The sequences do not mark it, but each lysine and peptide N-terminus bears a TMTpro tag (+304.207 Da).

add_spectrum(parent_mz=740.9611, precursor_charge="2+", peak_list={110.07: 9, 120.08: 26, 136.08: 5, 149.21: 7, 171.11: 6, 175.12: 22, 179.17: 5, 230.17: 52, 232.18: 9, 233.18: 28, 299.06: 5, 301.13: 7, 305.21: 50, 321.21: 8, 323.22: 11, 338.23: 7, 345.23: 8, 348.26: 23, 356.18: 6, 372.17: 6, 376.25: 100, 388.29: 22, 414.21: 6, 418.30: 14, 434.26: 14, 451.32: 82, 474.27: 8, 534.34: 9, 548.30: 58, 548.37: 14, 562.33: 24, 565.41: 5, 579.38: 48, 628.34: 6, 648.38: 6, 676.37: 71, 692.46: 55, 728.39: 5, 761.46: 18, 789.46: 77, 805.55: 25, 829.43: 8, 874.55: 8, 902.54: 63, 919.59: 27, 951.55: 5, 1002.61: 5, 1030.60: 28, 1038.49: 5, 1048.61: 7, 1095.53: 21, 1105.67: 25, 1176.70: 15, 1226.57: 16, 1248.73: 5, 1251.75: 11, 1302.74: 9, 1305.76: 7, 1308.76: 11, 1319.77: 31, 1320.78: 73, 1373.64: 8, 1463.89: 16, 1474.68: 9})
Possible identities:
1. AWNLLQK - 99%
PTMs: only the fixed ones
Calculated monoisotopic mass: 1479.9059 Da
Error: +1.2 ppm
Explained intensity: 54%
Cleavages seen: 6 of 6
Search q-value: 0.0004
Protein: Bifunctional coenzyme A synthase (Coasy, Q9DBL7)
Order not shown by the fragments: none
Ion assignments: y1 +K (451.32) | y2 +Q (579.38) | y3 +L (692.46) | y4 +L (805.55) | y5 +N (919.59) | y6 +W (1105.67) | b1 +A (376.25) | b2 +W (562.33) | b3 +N (676.37) | b4 +L (789.46) | b5 +L (902.54) | b6 +Q (1030.60) | a1 (348.26) | a2 (534.34) | a3 (648.38) | a4 (761.46) | a6 (1002.61) | internal-WN (301.13) | internal-WNL (414.21) | intact tag (305.21)

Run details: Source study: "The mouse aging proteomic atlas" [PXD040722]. The sample under study is from Mus musculus. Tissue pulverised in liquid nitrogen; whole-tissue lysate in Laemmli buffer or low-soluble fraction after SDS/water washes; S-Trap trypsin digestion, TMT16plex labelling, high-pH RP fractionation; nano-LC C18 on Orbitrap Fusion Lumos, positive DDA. Sample details: strain: C57BL/6J; genotype: wild type; mixed in run: ages 6, 15, 24 and 30 months. Peptides were generated by digestion with trypsin. For these measurements the instrument was Orbitrap Fusion Lumos.